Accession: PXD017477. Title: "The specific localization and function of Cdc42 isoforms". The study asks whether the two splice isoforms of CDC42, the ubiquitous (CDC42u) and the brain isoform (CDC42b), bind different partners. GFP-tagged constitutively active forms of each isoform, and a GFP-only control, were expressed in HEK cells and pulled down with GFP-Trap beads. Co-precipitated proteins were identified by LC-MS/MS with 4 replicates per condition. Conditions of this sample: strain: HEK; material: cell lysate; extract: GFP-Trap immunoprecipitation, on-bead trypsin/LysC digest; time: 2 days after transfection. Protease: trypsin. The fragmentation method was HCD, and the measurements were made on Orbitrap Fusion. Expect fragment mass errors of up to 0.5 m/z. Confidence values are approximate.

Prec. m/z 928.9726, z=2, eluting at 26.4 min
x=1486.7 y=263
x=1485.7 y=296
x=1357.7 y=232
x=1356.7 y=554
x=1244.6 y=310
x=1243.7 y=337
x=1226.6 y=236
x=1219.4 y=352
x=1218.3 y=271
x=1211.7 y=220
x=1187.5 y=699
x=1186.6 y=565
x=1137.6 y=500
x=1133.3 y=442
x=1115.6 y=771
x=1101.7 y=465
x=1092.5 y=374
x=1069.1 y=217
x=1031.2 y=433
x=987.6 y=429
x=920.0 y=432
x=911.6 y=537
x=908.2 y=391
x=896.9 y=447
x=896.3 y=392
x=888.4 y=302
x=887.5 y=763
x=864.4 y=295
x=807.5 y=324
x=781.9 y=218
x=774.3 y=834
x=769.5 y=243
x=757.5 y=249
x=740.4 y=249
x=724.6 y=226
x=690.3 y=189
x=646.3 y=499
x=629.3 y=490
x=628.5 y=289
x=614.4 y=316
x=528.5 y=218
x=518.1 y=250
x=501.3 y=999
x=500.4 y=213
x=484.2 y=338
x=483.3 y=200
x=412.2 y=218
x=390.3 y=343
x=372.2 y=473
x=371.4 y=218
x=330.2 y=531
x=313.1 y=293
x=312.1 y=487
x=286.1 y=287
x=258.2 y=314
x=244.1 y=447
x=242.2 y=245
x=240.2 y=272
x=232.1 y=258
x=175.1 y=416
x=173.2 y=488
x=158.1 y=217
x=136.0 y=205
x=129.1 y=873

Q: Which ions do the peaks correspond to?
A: y1-H2O (129.1) | b2 (244.1) | b3 (372.2) | y3 (390.3) | b4-H2O (483.3) | b4-NH3 (484.2) | b4 (501.3) | y4 (518.1) | b5 (614.4) | y5 (646.3) | y6 (774.3) | y13++ (807.5) | y7 (887.5) | y7 isotope (888.4) | p-H2O++ (920.0) | y9 (1115.6) | b10 (1211.7) | y10-NH3 (1226.6) | y10 (1243.7) | y10 isotope (1244.6) | y11 (1356.7) | y11 isotope (1357.7) | y12 (1485.7) | y12 isotope (1486.7)

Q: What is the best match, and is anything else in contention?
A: NEKELQEVIQQQNEK
ID confidence: near certain

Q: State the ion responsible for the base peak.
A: The peak at m/z 501.3 comes from b4, that is, the first 4 residues (NEKE), charge 1+.

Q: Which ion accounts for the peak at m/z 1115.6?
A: The annotation at m/z 1115.6 is y9, which stands for the last 9 residues (EVIQQQNEK), charge 1+.

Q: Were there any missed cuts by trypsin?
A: Yes: after K3 (1 in all).